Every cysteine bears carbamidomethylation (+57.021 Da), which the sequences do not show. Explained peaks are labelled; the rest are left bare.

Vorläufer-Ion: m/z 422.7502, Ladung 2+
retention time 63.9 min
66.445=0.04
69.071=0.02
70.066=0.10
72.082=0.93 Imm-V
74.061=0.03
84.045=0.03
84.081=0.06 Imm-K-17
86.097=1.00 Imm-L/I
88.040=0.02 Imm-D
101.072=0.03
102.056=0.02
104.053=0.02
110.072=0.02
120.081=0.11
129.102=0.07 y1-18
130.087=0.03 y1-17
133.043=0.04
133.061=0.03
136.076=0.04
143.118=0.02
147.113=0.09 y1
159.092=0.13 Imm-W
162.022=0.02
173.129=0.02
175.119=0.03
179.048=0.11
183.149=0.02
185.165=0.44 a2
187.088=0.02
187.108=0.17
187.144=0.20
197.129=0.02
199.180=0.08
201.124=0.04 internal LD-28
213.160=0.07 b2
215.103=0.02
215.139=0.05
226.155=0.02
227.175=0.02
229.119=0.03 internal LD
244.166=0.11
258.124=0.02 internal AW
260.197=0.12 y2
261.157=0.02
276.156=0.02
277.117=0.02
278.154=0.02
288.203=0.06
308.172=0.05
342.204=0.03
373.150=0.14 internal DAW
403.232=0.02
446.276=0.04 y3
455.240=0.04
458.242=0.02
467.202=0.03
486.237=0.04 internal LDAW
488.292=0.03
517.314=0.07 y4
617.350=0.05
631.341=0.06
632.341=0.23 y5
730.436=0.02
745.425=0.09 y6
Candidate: VLDAWLK
Reliability: 99%
Lower-ranked matches: none
Modifications: none
Formula: C41H65N9O10
Calculated monoisotopic mass: 843.4854 Da
Precursor mass error: +0.5 ppm
Backbone bonds with an ion: 6 of 6
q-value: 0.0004
Protein match: Uncharacterized protein (GL50803_007207, A8BBV1)
Taxon: Giardia intestinalis
Neutral mass: 843.486 Da

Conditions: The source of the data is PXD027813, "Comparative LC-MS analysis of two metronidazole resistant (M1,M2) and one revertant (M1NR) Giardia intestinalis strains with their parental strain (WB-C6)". The sample was prepared from Giardia lamblia ATCC 50803. Conditions of this sample: material: trophozoite cells; medium: TYI-S-33; strain: WB-C6; genotype: parental, metronidazole sensitive. The proteins were cleaved with trypsin. Acquired on Q Exactive Plus with HCD.